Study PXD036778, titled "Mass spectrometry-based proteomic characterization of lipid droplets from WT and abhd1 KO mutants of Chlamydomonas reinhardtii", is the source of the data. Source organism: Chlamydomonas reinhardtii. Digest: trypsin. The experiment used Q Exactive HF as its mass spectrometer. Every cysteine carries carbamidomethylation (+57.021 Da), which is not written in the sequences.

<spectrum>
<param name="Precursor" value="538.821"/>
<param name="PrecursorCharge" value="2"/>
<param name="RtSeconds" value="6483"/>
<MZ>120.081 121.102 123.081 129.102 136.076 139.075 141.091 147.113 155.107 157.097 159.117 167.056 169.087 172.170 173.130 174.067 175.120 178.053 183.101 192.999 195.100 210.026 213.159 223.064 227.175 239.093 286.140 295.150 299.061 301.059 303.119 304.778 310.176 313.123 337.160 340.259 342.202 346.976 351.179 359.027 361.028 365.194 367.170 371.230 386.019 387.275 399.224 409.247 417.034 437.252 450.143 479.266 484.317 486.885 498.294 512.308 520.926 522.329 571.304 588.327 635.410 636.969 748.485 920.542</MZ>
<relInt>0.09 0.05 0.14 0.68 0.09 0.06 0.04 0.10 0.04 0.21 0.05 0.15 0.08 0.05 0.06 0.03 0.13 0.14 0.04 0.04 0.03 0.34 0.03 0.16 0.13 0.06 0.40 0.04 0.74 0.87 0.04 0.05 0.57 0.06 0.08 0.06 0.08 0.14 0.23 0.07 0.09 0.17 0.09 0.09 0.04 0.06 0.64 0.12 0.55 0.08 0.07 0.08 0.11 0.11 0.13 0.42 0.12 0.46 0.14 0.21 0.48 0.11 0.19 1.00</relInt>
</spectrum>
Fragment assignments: 147.113 = y1, 310.176 = y2, 409.247 = y3, 522.329 = y4, 635.410 = y5, 920.542 = y8, 157.097 = b2, 129.102 = a2, 286.140 = int GDL, 340.259 = int LIL, 342.202 = int DLI, 399.224 = int GDLI, 136.076 = Imm-Y
First choice: GVGDLILVYK
Probability: 99%
Mods: none | Elemental formula: C51H85N11O14 | Monoisotopic mass: 1075.6277 Da | Bond coverage: 6 of 9 | Protein: ABC transporter domain-containing protein (CHLRE_15g637761v5, A0A2K3CWL4) | Species: Chlamydomonas reinhardtii | Observed mass: 1075.627 Da | Stretches of unproven order: G1-V2, G3-L5